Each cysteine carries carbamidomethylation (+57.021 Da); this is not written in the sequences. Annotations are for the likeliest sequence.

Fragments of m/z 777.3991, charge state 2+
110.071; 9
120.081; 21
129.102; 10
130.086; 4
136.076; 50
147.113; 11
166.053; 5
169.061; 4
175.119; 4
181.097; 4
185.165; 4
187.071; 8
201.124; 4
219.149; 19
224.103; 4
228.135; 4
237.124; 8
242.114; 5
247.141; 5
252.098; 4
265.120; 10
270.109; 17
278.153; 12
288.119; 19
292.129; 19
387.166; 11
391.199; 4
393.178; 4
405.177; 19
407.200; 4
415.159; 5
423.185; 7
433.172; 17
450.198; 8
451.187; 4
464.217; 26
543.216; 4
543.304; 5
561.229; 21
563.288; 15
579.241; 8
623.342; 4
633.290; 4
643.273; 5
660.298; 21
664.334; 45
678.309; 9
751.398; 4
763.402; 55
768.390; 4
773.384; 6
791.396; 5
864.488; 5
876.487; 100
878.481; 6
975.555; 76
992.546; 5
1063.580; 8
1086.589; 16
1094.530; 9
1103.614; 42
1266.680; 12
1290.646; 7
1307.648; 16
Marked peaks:
y1-18: 129.102
y1-17: 130.086
imm. Y: 136.076
y1: 147.113
b2-18: 169.061
b2: 187.071
int VT: 201.124
int QV: 228.135
int TY-28: 237.124
int TY: 265.120
b3-18: 270.109
y2: 278.153
b3: 288.119
int YQ: 292.129
int YQV: 391.199
int TYQ: 393.178
y3: 407.200
a4: 423.185
b4-18: 433.172
int GTYQ: 450.198
b4: 451.187
y4: 464.217
y10-18^2: 543.304
b5-18: 561.229
y5: 563.288
b5: 579.241
b6-18: 660.298
y6: 664.334
b6: 678.309
y7: 763.402
p-18^2: 768.390
b7-18: 773.384
b7: 791.396
y8: 876.487
y9: 975.555
y10-17: 1086.589
y10: 1103.614
y11: 1266.680
Rank 1: EGTYQVIVTVGEMK (prob. 99%)
Formula: C68H112N16O23S
Theoretical neutral mass: 1552.7807 Da
Error: +1.9 ppm
Matched intensity: 78%
Bond coverage: 12 of 13
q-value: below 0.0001
Order not shown by the fragments: E1-G2

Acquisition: In terms of species, the sample is from Scophthalmus maximus. Proteolytic enzyme: trypsin. The peptide ions were fragmented by HCD; the mass spectrometer was Q Exactive HF.